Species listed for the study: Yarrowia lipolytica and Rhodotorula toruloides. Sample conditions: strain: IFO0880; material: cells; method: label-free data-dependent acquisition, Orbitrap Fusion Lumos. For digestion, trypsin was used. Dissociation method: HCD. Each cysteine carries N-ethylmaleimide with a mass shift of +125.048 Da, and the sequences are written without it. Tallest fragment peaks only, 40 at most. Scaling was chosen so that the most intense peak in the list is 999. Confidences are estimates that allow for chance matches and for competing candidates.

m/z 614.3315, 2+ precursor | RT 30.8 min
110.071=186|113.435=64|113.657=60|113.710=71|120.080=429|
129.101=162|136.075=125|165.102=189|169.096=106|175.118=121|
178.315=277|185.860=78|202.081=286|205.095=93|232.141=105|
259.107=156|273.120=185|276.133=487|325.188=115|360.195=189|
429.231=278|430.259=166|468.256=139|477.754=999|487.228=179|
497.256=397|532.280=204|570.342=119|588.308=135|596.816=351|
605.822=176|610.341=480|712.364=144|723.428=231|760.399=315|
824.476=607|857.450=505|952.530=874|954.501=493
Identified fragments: 175.118 y1 +R, 232.141 y2 +G, 360.195 y3 +Q, 497.256 y4 +H, 610.341 y5 +L, 723.428 y6 +I, 824.476 y7 +T, 952.530 y8 +Q, 276.133 b2 +FQ, 468.256 y8-NH3 2+, 532.280 y9-NH3 2+, 259.107 b2-NH3, 487.228 b4-H2O, 605.822 precursor-NH3 2+, 110.071 imm(H), 120.080 imm(F)
Interpretation: FQQTILHQGR (0.99)
Chemical formula: C54H86N18O15
Precursor mass error: -2.9 ppm
Explained intensity: 48%
Cleavages seen: 8 of 9
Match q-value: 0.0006
Neutral mass: 1226.648 Da